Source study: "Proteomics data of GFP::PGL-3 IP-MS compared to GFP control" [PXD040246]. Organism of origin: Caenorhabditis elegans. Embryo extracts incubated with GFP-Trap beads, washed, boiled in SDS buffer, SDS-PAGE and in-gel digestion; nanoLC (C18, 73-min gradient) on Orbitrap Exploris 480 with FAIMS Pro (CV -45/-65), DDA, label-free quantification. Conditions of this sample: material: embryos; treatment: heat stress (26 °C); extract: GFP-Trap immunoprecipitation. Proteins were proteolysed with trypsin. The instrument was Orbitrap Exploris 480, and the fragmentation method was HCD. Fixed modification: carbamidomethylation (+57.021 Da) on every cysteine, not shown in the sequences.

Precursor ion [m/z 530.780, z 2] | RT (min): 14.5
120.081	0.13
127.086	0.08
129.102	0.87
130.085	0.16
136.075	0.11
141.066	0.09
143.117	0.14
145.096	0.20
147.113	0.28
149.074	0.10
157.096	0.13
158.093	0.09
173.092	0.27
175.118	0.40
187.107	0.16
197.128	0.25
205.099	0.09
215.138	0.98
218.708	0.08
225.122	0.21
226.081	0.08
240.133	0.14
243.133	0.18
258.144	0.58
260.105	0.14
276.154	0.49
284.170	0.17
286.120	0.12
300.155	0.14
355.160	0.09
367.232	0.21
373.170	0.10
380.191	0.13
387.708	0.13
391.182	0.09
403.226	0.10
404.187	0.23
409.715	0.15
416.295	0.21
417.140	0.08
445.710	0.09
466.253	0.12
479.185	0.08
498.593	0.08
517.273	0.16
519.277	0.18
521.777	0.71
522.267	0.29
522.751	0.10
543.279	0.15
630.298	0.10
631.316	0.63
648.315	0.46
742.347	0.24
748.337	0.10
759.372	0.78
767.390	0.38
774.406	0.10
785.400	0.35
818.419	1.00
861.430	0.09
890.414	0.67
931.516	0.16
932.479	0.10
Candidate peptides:
1) ELGIEKDEK, probability 0.99
Molecular formula: C45H77N11O18 | Intensity explained: 52% | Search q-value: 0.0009 | Taxon: Caenorhabditis elegans | Observed mass: 1059.545 Da
Fragment annotation: y1 at 147.11, y2 at 276.15, y3 at 391.18, y4 at 519.28, y5 at 648.32, y7 at 818.42, y7 2+ at 409.72, y8 at 931.52, y8 2+ at 466.25, b2 at 243.13, b3 at 300.16, b7 at 785.40, y1-H2O at 129.10, y1-NH3 at 130.09, y2-H2O at 258.14, y3-H2O at 373.17, y5-H2O at 630.30, b2-H2O at 225.12, b7-H2O at 767.39, a2 at 215.14, p-H2O 2+ at 521.78, p-NH3 2+ at 522.27